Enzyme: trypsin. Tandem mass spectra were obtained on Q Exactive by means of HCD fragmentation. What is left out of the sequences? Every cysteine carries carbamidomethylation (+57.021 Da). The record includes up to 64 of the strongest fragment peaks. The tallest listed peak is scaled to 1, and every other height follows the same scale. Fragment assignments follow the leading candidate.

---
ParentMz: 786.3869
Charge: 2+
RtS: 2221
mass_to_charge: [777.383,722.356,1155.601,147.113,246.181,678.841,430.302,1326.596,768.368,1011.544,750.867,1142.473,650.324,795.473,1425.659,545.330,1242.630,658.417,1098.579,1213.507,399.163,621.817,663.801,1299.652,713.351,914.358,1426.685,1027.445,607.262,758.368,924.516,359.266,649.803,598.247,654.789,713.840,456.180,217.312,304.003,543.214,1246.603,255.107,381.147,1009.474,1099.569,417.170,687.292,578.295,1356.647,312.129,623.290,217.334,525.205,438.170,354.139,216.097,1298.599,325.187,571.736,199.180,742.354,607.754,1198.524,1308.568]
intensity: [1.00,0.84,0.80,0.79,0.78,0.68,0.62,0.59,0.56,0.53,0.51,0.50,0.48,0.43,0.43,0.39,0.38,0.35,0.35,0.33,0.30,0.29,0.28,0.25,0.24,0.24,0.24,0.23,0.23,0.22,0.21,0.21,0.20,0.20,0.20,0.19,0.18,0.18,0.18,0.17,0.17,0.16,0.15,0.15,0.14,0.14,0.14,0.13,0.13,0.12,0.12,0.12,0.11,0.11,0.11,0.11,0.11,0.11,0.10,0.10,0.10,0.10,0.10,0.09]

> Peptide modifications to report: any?
No, nothing to report.

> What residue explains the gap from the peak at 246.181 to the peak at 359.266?
Observed difference: 113.085. Matching residue: leucine or isoleucine (L/I). Residue mass: 113.084.

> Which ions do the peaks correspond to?
m/z 147.113: y1
m/z 246.181: y2
m/z 359.266: y3
m/z 430.302: y4
m/z 545.330: y5
m/z 658.417: y6
m/z 795.473: y7
m/z 924.516: y8
m/z 1011.544: y9
m/z 1098.579: y10
m/z 1155.601: y11
m/z 1242.630: y12
m/z 621.817: y12++
m/z 1299.652: y13
m/z 650.324: y13++
m/z 678.841: y14++
m/z 722.356: y15++
m/z 750.867: y16++
m/z 216.097: b3
m/z 417.170: b6
m/z 914.358: b11
m/z 1027.445: b12
m/z 1142.473: b13
m/z 571.736: b13++
m/z 1213.507: b14
m/z 607.262: b14++
m/z 1326.596: b15
m/z 663.801: b15++
m/z 1425.659: b16
m/z 1426.685: y15-NH3
m/z 713.351: y15-H2O++
m/z 713.840: y15-NH3++
m/z 742.354: y16-NH3++
m/z 255.107: b4-H2O
m/z 312.129: b5-H2O
m/z 399.163: b6-H2O
m/z 456.180: b7-H2O
m/z 543.214: b8-H2O
m/z 598.247: b14-H2O++
m/z 1308.568: b15-H2O
m/z 654.789: b15-H2O++
m/z 1298.599: a15
m/z 777.383: parent-H2O++
m/z 354.139: internal-SEH

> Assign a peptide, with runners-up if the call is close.
AGSGGSGSSEHLDALVK
P(correct): 99%

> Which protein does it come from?
Glutaredoxin-related protein 5, mitochondrial (GLRX5, A6QLZ6), residues 35 to 51.

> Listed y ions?
y1, y2, y3, y4, y5, y6, y7, y8, y9, y10, y11, y12, y13, y14, y15 and y16.

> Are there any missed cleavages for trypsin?
No missed cleavages.